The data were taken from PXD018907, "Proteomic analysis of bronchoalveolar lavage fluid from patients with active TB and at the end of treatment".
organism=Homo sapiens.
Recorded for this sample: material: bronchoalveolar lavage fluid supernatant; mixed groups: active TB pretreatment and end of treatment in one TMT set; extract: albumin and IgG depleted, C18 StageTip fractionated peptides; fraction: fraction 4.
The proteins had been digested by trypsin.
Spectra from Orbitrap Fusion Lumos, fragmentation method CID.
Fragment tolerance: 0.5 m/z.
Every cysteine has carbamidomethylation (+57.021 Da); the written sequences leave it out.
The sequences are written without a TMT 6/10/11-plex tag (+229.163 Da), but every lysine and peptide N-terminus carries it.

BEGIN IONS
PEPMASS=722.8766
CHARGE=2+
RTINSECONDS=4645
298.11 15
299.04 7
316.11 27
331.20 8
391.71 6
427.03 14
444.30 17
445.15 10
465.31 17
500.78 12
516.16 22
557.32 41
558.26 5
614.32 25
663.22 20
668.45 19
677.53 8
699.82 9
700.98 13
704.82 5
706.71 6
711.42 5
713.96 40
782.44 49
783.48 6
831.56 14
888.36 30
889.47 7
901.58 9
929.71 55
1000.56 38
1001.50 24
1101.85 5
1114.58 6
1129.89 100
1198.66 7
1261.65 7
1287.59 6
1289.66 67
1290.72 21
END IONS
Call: TLLGPAFAECH, probability 99%
Mods: only the fixed ones
Chemical formula: C62[13C]4H102N15[15N]O18S
Calculated mass: 1443.7383 Da
Mass error: +0.2 ppm
Matched intensity: 66%
Bonds covered: 10 of 10
Specificity: one end was not made by the enzyme
Residues the ladder does not order: none
Identified fragments:
298.11 y2-H2O
316.11 y2
331.20 b1
444.30 b2
445.15 y3
516.16 y4
557.32 b3
558.26 b3 M+1
614.32 b4
663.22 y5
711.42 b5
713.96 prec-H2O 2+
782.44 b6
783.48 b6 M+1
888.36 y8
889.47 y8 M+1
901.58 a7
929.71 b7
1000.56 b8
1114.58 y10
1261.65 a10
1289.66 b10
1290.72 b10 M+1